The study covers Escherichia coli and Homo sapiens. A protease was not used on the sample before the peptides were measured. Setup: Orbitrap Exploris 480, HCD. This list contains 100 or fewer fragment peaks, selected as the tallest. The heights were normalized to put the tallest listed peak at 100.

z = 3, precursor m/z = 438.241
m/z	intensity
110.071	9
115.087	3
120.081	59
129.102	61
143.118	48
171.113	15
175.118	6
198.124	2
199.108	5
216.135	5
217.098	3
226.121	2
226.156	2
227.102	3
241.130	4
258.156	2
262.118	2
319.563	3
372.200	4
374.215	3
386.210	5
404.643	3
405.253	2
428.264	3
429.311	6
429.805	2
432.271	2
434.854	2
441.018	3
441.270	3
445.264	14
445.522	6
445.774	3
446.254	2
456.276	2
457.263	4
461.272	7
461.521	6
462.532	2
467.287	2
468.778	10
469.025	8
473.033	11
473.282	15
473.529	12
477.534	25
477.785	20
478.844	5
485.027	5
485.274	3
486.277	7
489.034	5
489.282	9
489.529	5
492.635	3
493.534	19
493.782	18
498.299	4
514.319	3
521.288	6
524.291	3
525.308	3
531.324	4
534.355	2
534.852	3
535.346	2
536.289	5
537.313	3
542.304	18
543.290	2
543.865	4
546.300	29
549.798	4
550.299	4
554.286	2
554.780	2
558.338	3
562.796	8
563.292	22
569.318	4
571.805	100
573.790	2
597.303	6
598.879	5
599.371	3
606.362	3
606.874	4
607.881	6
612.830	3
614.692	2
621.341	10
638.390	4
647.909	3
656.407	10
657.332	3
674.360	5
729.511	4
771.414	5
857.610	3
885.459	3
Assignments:
mz,ion
374.215,y3
546.300,y5
674.360,y6
771.414,y7
386.210,y7²⁺
885.459,y8
521.288,y9²⁺
571.805,y10²⁺
621.341,y11²⁺
171.113,b2
428.264,b4
542.304,b5
657.332,y6-NH3
562.796,y10-H2O²⁺
563.292,y10-NH3²⁺
612.830,y11-NH3²⁺
524.291,b5-H2O
143.118,a2
372.200,int TRN
Candidates:
* AVTRNPQTARQA	very high, 99%
Modified residues: none
Chemical formula: C53H93N21O18
Bonds covered: 8 of 11
Stretches of unproven order: T8-A9, R10-A12